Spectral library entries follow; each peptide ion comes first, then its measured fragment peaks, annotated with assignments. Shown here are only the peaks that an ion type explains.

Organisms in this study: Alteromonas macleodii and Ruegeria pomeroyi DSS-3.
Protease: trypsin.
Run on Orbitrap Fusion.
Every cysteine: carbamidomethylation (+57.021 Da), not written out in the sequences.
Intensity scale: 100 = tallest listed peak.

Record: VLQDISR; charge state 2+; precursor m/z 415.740
158.092 ... 13 [y1-NH3+]; 175.119 ... 50 [y1+]; 185.165 ... 67 [a2+]; 201.123 ... 4 [int IS]; 213.159 ... 13 [b2+]
242.150 ... 6 [int LQ]; 244.091 ... 7 [int QD]; 245.124 ... 10 [y2-NH3+]; 262.150 ... 18 [y2+]; 300.658 ... 13 [y5-H2O++]
357.176 ... 6 [int LQD]; 375.234 ... 43 [y3+]; 490.262 ... 45 [y4+]; 600.308 ... 13 [y5-H2O+]; 601.295 ... 25 [y5-NH3+]
618.319 ... 100 [y5+]; 731.403 ... 27 [y6+]
ID confidence: 99%

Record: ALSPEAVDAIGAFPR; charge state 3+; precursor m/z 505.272
157.097 ... 3 [int SP-CO]; 157.133 ... 29 [a2+]; 158.092 ... 3 [y1-NH3+]; 171.112 ... 4 [int AV]; 173.092 ... 3 [int EA-CO]
175.119 ... 12 [y1+]; 185.092 ... 5 [int SP]; 185.128 ... 16 [b2+]; 187.072 ... 3 [int DA]; 199.108 ... 6 [int PE-CO]
201.086 ... 2 [int EA]; 201.123 ... 3 [int LS]; 210.123 ... 2 [y3++]; 227.102 ... 12 [int PE]; 255.145 ... 24 [y2-NH3+]
272.172 ... 17 [y2+]; 286.138 ... 3 [int AVD]; 296.124 ... 4 [int SPE-H2O]; 298.139 ... 18 [int PEA]; 314.134 ... 7 [int SPE]
357.174 ... 3 [int AVDA]; 369.212 ... 4 [b4+]; 385.170 ... 7 [int SPEA]; 397.209 ... 6 [int PEAV]; 402.212 ... 4 [y3-NH3+]
419.239 ... 12 [y3+]; 490.277 ... 13 [y4+]; 512.234 ... 11 [int PEAVD]; 547.298 ... 100 [y5+]; 551.283 ... 3 [b6-H2O+]
569.290 ... 5 [b6+]; 583.273 ... 4 [int PEAVDA]; 650.353 ... 2 [b7-H2O+]; 660.380 ... 12 [y6+]; 668.360 ... 2 [b7+]
731.424 ... 8 [y7+]; 765.374 ... 3 [b8-H2O+]; 783.387 ... 4 [b8+]; 836.418 ... 3 [b9-H2O+]; 846.446 ... 12 [y8+]
854.427 ... 3 [b9+]; 945.517 ... 4 [y9+]; 1016.547 ... 5 [y10+]
ID confidence: 99%

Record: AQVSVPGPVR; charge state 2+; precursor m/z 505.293
155.081 ... 5 [int PG]; 158.092 ... 1 [y1-NH3+]; 159.113 ... 2 [int VS-CO]; 169.097 ... 1 [int VS-H2O]; 169.133 ... 3 [int VP-CO]
172.108 ... 4 [a2+]; 175.119 ... 11 [y1+]; 183.076 ... 29 [b2-NH3+]; 187.107 ... 4 [int VS]; 197.128 ... 3 [int VP]
200.103 ... 78 [b2+]; 200.139 ... 2 [int QV-CO]; 228.134 ... 1 [int QV]; 254.149 ... 5 [int VPG]; 257.161 ... 2 [y2-NH3+]
263.160 ... 3 [y5++]; 282.143 ... 1 [b3-NH3+]; 284.160 ... 3 [int SVP]; 299.171 ... 10 [b3+]; 351.203 ... 5 [int VPGP]
354.213 ... 5 [y3-NH3+]; 368.191 ... 13 [b4-H2O+]; 371.240 ... 2 [y3+]; 386.202 ... 3 [b4+]; 411.235 ... 3 [y4-NH3+]
428.261 ... 4 [y4+]; 460.770 ... 2 [y9-H2O++]; 467.260 ... 2 [b5-H2O+]; 508.286 ... 21 [y5-NH3+]; 525.314 ... 100 [y5+]
624.382 ... 10 [y6+]; 711.413 ... 57 [y7+]; 792.470 ... 1 [y8-H2O+]; 810.482 ... 59 [y8+]; 921.514 ... 3 [y9-NH3+]
ID confidence: 99%

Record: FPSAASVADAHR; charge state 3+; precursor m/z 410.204
158.092 ... 18 [y1-NH3+]; 175.119 ... 100 [y1+]; 217.136 ... 29 [a2+]; 230.112 ... 7 [int SAA]; 238.118 ... 11 [int PSA-H2O]
245.128 ... 8 [b2+]; 256.129 ... 12 [int PSA]; 312.179 ... 9 [y2+]; 327.166 ... 10 [int PSAA]; 383.215 ... 39 [y3+]
414.198 ... 9 [int PSAAS]; 498.241 ... 36 [y4+]; 543.256 ... 7 [b6-H2O+]; 569.278 ... 46 [y5+]; 668.348 ... 10 [y6+]
755.377 ... 15 [y7+]; 826.415 ... 10 [y8+]
ID confidence: 90%